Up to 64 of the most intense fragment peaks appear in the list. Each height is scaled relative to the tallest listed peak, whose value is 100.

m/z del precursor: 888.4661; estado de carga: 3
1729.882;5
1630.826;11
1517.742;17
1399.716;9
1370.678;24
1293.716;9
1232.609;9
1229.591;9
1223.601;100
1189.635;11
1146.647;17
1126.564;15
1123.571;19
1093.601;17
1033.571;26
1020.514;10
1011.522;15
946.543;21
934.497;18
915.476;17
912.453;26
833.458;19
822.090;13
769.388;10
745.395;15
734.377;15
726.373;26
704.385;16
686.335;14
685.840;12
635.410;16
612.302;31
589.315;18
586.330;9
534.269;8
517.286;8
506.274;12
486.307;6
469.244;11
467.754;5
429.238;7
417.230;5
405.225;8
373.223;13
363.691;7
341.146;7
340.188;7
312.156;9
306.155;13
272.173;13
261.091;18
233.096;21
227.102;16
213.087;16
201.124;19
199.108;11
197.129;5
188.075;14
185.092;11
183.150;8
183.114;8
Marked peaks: y3 +PTR at 373.223 | y4 +L at 486.307 | y5 +C at 589.315 | y6 +H at 726.373 | y6++ at 363.691 | y7 +W at 912.453 | y8 +V at 1011.522 | y9 +D at 1126.564 | y10 +P at 1223.601 | y10++ at 612.302 | y11 +F at 1370.678 | y11++ at 685.840 | y12 +F at 1517.742 | y13 +L at 1630.826 | y14 +V at 1729.882 | b2 +TV at 201.124 | b5 +PAH at 506.274 | b7 +VE at 734.377 | b9 +TV at 934.497 | b9++ at 467.754 | b10 +V at 1033.571 | b10++ at 517.286 | b11 +L at 1146.647 | b12 +F at 1293.716 | b2-H2O at 183.114 | internal-PD-CO at 185.092 | internal-VP at 197.129 | internal-PT at 199.108 | internal-PD at 213.087 | internal-PAH at 306.155 | internal-PDV at 312.156 | internal-VPAH at 405.225 | internal-VETV at 429.238 | internal-PAHVE at 534.269
Peptide candidates:
1. TVPAHVETVVLFFPDVWHCLPTR (very high)
Mods: none; Chemical formula: C126H187N31O31S; Calculated mass: 2662.3730 Da; Precursor mass error: +1.3 ppm; Share of listed intensity explained: 61%; Cleavages seen: 15 of 22; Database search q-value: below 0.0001; Protein match: Cell division cycle and apoptosis regulator protein 1 (Ccar1, Q8CH18); Location: 558-580; Order not shown by the fragments: T1-V2, P3-H5, V6-E7, T8-V9, P21-R23

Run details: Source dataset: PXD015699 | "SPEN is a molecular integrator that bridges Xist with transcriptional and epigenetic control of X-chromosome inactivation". Sample species: Mus musculus. Experimental condition: material: nuclear extract; extract: GFP-trap immunoprecipitate. Proteins were digested with trypsin. The spectra come from Q Exactive HF-X, and fragmentation was by HCD.